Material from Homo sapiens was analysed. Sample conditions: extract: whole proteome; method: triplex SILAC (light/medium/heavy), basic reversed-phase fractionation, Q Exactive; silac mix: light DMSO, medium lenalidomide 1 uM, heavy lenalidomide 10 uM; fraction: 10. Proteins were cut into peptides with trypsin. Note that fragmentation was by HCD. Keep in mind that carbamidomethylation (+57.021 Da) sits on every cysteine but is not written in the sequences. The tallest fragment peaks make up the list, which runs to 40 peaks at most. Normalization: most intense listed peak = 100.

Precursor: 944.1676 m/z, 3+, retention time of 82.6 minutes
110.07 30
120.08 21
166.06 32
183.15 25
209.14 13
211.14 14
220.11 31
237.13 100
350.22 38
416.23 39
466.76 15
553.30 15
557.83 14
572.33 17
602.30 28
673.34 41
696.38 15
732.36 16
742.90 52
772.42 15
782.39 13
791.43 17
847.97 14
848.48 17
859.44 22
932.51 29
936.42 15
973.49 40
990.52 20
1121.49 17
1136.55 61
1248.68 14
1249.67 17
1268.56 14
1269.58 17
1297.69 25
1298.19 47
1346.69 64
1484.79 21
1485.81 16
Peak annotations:
y4	416.23
y5 +W	602.30
y6 +A	673.34
y7 +V	772.42
y8 +S	859.44
y9 +N	973.49
y10 +Y	1136.55
y12 +PI	1346.69
y23^2	1297.69
b2 +VH	237.13
b3 +L	350.22
b8	932.51
b8^2	466.76
b13^2	742.90
b14^2 +P	791.43
b15^2 +I	847.97
a2	209.14
int PI-CO	183.15
int PI	211.14
int PILND	553.30
immonium H	110.07
immonium F	120.08
b15^2 isotope	848.48
y23^2 isotope	1298.19
What it could be:
#1 VHLQFLGHPILNDPIYNSVAWGPSR (prob. 99%)
Source protein: Pseudouridylate synthase RPUSD2 (RPUSD2, Q8IZ73)
Position in protein: 374-398
Precursor neutral mass: 2829.481 Da